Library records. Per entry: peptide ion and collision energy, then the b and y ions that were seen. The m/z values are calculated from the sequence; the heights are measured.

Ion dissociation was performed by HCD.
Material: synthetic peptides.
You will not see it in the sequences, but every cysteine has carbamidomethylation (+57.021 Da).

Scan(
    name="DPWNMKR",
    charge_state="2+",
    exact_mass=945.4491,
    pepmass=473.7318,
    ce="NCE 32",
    Mz=[831.43,734.38,548.30,513.21,434.25,416.22,399.17,367.69,303.21,213.09,175.12],
    ab=[4,49,60,2,12,100,3,12,5,11,26],
    annotation=["y6","y5","y4","b4","y3","y6²⁺","b3","y5²⁺","y2","b2","y1"]
)

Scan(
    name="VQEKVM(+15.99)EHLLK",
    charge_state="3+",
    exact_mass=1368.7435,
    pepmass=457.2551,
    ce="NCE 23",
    Mz=[885.49,786.42,635.84,612.33,571.82,555.78,510.34,507.29,499.24,260.20,228.13,147.11],
    ab=[2,2,66,9,100,9,1,6,5,4,19,8],
    annotation=["y7","y6","y10²⁺","b10²⁺","y9²⁺","b9²⁺","y4","y8²⁺","b8²⁺","y2","b2","y1"]
)

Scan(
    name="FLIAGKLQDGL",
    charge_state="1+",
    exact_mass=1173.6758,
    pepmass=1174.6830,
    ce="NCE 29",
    Mz=[1043.59,1027.61,986.57,914.53,871.54,801.45,743.48,730.41,673.39,630.40,545.29,502.30,445.28,432.21,374.24,261.16],
    ab=[8,1,64,18,44,44,100,51,23,40,6,18,28,6,38,35],
    annotation=["b10","y10","b9","y9","b8","y8","b7","y7","y6","b6","y5","b5","b4","y4","b3","b2"]
)

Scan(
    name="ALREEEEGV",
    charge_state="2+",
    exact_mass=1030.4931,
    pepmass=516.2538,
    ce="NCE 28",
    Mz=[914.42,857.40,847.38,728.36,599.31,470.27,457.71,429.20,364.68,341.23,304.15,185.13,175.11,118.09],
    ab=[67,100,8,51,17,3,6,5,3,5,4,3,63,31],
    annotation=["b8","b7","y7","b6","b5","b4","b8²⁺","b7²⁺","b6²⁺","b3","y3","b2","y2","y1"]
)

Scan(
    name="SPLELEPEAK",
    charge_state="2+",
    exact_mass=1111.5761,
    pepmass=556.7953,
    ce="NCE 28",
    Mz=[1025.55,966.48,928.50,895.44,815.41,686.37,669.35,573.29,540.30,513.28,464.75,444.25,427.22,347.19,298.18,218.15,185.09,147.11],
    ab=[2,4,74,10,100,90,24,34,16,98,13,67,46,2,35,36,53,10],
    annotation=["y9","b9","y8","b8","y7","y6","b6","y5","b5","y9²⁺","y8²⁺","y4","b4","y3","b3","y2","b2","y1"]
)

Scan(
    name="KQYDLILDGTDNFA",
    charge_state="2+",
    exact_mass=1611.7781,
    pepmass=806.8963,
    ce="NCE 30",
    Mz=[1376.67,1262.63,1147.60,1046.55,989.53,874.50,852.37,762.37,761.42,739.29,688.84,648.34,574.30,535.25,466.19,420.22,351.17,257.16,237.12],
    ab=[40,25,10,8,49,53,15,39,100,5,4,40,3,18,3,14,7,8,42],
    annotation=["b12","b11","b10","b9","b8","b7","y8","b13²⁺","b6","y7","b12²⁺","b5","b10²⁺","b4","y4","b3","y3","b2","y2"]
)

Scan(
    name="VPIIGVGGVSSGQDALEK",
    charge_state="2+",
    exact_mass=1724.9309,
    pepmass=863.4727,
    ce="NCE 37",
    Mz=[1529.82,1416.73,1303.65,1246.63,1147.56,1090.54,1033.52,934.45,847.42,792.50,760.38,703.36,693.43,636.41,579.39,575.30,480.32,460.28,423.30,389.24,310.21,276.16,197.13,147.11],
    ab=[3,13,28,8,41,12,5,31,16,4,17,6,5,2,5,16,25,26,14,10,49,13,100,11],
    annotation=["y16","y15","y14","y13","y12","y11","y10","y9","y8","b9","y7","y6","b8","b7","b6","y5","b5","y4","b4","y3","b3","y2","b2","y1"]
)

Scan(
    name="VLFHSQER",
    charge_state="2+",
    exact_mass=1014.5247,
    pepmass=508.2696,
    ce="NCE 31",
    Mz=[916.46,803.38,712.38,656.31,584.32,519.25,497.29,458.74,432.22,402.19,360.23,328.66,304.16,213.16,175.12],
    ab=[9,94,1,75,2,87,6,50,9,100,2,86,3,49,20],
    annotation=["y7","y6","b6","y5","b5","y4","b4","y7²⁺","y3","y6²⁺","b3","y5²⁺","y2","b2","y1"]
)

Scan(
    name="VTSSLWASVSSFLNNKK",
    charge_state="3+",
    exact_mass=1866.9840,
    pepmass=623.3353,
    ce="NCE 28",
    Mz=[1380.73,1194.65,1123.61,1036.58,937.51,884.97,850.48,834.44,832.42,790.93,763.45,747.41,690.87,674.35,616.38,597.83,562.31,518.79,503.29,488.27,469.26,389.25,288.16,275.21,201.12,147.11],
    ab=[5,17,24,10,32,44,13,100,2,21,8,14,50,4,7,21,9,3,8,2,5,3,3,3,40,8],
    annotation=["y12","y11","y10","y9","y8","y16²⁺","y7","y15²⁺","b8","y14²⁺","y6","y13²⁺","y12²⁺","b6","y5","y11²⁺","y10²⁺","y9²⁺","y4","b5","y8²⁺","y3","b3","y2","b2","y1"]
)